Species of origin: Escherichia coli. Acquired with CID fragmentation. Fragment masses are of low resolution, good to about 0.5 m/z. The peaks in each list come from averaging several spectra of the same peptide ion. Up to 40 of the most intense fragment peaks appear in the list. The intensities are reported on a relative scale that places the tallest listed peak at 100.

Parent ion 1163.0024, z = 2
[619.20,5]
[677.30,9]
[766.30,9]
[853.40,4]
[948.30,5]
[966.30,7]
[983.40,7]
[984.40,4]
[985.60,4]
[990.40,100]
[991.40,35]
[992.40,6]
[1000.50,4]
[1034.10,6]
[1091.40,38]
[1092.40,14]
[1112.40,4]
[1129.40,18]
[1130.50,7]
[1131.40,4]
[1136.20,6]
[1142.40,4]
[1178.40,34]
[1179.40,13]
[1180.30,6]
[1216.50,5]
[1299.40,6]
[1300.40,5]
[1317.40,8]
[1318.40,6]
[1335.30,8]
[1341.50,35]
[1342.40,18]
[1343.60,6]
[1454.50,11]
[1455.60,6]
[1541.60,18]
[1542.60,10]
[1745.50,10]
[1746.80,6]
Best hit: EETGYGFSLYSTPSENLC[+57.0215]DR
Posterior probability: 0.99
Calculated monoisotopic mass: 2323.9903 Da
Explained intensity: 86%
Bonds covered: 9 of 19
Protein: Anaerobic ribonucleoside-triphosphate reductase (nrdD, P28903)
Position in protein: 533-552
Order taken from the database: G4-F7, P13-E15, N16-R20
Peak identities: 677.30: y5 | 990.40: y8 | 1091.40: y9 | 1178.40: y10 | 1341.50: y11 | 1454.50: y12 | 1541.60: y13 | 983.40: y17^2 | 1034.10: y18^2 | 1335.30: b12 | 619.20: b6-H2O | 766.30: b7-H2O | 853.40: b8-H2O | 966.30: b9-H2O | 1129.40: b10-H2O | 1216.50: b11-H2O | 1317.40: b12-H2O | 1745.50: y15 or b16-NH3 | 991.40: y8 isotope | 1092.40: y9 isotope | 1130.50: b10-H2O isotope | 1179.40: y10 isotope | 1318.40: b12-H2O isotope | 1342.40: y11 isotope | 1455.60: y12 isotope | 1542.60: y13 isotope